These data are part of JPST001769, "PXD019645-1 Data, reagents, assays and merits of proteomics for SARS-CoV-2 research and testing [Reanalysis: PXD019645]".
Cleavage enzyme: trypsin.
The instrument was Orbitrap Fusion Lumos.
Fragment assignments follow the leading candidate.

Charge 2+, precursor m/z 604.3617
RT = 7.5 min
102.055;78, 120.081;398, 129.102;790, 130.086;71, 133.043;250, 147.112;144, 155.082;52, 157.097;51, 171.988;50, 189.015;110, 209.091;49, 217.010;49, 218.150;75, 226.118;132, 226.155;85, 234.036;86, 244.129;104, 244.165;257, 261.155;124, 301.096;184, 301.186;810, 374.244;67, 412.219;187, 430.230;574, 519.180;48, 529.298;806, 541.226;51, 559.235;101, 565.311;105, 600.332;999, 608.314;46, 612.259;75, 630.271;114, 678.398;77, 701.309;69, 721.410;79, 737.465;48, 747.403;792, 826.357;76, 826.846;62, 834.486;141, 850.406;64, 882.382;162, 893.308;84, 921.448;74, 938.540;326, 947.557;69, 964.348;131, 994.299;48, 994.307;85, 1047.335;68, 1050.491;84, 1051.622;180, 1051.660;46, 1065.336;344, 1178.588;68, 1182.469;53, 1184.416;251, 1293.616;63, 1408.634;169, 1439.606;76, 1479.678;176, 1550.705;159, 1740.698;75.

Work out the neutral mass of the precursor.
That works out to 1206.709 Da: (m/z − 1.00728) × 2.

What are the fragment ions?
imm E (102.055), a2 (129.102), y1-NH3 (130.086), y1 (147.112), b2 (157.097), b5-H2O²⁺ (226.155), y2-NH3 (244.129), y2 (261.155), y3 (374.244), b8 (834.486), y8 (938.540), b9 (947.557), y9 (1051.622)

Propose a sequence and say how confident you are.
  GVLKAVEHINK	0.99

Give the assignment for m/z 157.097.
You are looking at b2 at m/z 157.097, which corresponds to the first 2 residues (GV), charge 1+.